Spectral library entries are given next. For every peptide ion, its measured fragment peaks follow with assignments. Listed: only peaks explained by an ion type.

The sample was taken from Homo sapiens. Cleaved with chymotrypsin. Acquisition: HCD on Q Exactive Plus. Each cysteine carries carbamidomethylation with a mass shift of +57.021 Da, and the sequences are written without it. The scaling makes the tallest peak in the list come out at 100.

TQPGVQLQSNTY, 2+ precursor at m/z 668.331
(101.071 12.48) [imm. Q]
(136.076 31.08) [imm. Y]
(182.081 48.93) [y1]
(202.119 10.75) [a2]
(212.103 11.60) [b2-H2O]
(230.113 100.00) [b2]
(254.149 23.88) [internal PGV]
(265.118 22.05) [y2-H2O]
(283.129 43.85) [y2]
(303.130 18.19) [internal SNT]
(382.208 55.91) [internal QPGV]
(466.190 18.40) [y4-H2O]
(483.257 11.02) [b5]
(495.292 32.50) [internal PGVQL]
(611.316 9.35) [b6]
(623.351 35.82) [internal PGVQLQ]
(724.398 10.02) [b7]
(1088.536 19.76) [y10-H2O]
(1089.524 26.39) [y10-NH3]
(1106.549 14.82) [y10]
Conf.: 0.99

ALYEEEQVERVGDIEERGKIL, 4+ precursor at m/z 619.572
(102.055 5.26) [imm. E]
(132.102 8.26) [y1]
(136.075 100.00) [imm. Y]
(157.133 82.18) [a2]
(185.128 31.08) [b2]
(241.081 6.28) [internal EE-H2O]
(245.186 8.84) [y2]
(259.092 6.45) [internal EE]
(265.118 37.89) [internal YE-CO]
(293.112 32.10) [internal YE]
(422.154 5.20) [internal YEE]
(479.290 10.77) [y8++]
(580.990 5.23) [y15+++]
(667.019 15.47) [y17+++]
(692.902 5.64) [y12++]
(710.032 16.10) [y18+++]
(757.416 12.85) [y13++]
(764.388 20.15) [y19+++]
(806.953 14.67) [y14++]
(844.488 5.40) [y7]
(870.981 15.71) [y15++]
(935.504 17.75) [y16++]
(991.021 7.03) [y17-H2O++]
(1000.025 35.89) [y17++]
(1064.542 10.88) [y18++]
Conf.: 0.99